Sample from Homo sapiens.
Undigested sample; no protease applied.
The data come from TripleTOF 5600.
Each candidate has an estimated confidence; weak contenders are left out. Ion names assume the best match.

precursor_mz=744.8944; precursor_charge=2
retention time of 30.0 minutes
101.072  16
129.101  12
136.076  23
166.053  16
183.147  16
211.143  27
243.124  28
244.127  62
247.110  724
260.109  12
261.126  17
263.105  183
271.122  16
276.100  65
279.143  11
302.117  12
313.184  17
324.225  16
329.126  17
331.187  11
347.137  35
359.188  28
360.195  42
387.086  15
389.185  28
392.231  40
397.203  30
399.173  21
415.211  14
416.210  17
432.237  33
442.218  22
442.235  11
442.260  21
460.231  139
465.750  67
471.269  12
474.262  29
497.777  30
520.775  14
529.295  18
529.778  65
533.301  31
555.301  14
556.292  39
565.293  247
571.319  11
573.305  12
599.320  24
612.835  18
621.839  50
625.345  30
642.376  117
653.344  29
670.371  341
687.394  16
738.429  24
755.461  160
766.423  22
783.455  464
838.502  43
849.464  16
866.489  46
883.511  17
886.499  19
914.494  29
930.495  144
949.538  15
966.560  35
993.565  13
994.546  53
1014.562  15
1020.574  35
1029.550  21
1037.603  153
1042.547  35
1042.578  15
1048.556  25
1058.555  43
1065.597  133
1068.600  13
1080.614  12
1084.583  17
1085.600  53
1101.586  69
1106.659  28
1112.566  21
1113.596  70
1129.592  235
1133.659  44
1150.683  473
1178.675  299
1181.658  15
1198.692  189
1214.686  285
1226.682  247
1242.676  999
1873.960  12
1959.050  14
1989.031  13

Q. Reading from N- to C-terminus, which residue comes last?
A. M, methionine.

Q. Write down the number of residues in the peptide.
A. Its length is 13 residues.

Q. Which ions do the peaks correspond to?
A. y2 +PM 247.11, y3 +L 360.20, y9 1029.55, b3 +RMA 359.19, b4 +T 460.23, b6 +PL 670.37, b7 +L 783.46, b7^2+ 392.23, b8 +M[Oxidation] 930.50, b8^2+ 465.75, b9 +Q 1058.56, b9^2+ 529.78, b10 +A 1129.59, b10^2+ 565.29, b11 +L 1242.68, b11^2+ 621.84, b2-NH3 271.12, b4-H2O 442.22, b6-NH3 653.34, b7-NH3 766.42, b8-CH4SO 866.49, b9-CH4SO 994.55, b9-H2O^2+ 520.78, b10-CH4SO 1065.60, b10-NH3 1112.57, b10-H2O^2+ 556.29, b11-CH4SO 1178.68, b11-H2O^2+ 612.84, a3 331.19, a4 432.24, a6 642.38, a7 755.46, a10 1101.59, a11 1214.69, internal PL-CO 183.15, internal PL 211.14, internal LM[Oxidation] 261.13, internal M[Oxidation]Q 276.10, internal QAL 313.18, internal PLL 324.23, internal M[Oxidation]QA 347.14, internal LM[Oxidation]Q 389.19, internal PLLM[Oxidation] 471.27, internal PLLM[Oxidation]Q 599.32, immonium Q 101.07

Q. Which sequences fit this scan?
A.
1) RMATPLLM[Oxidation]QALPM: 0.99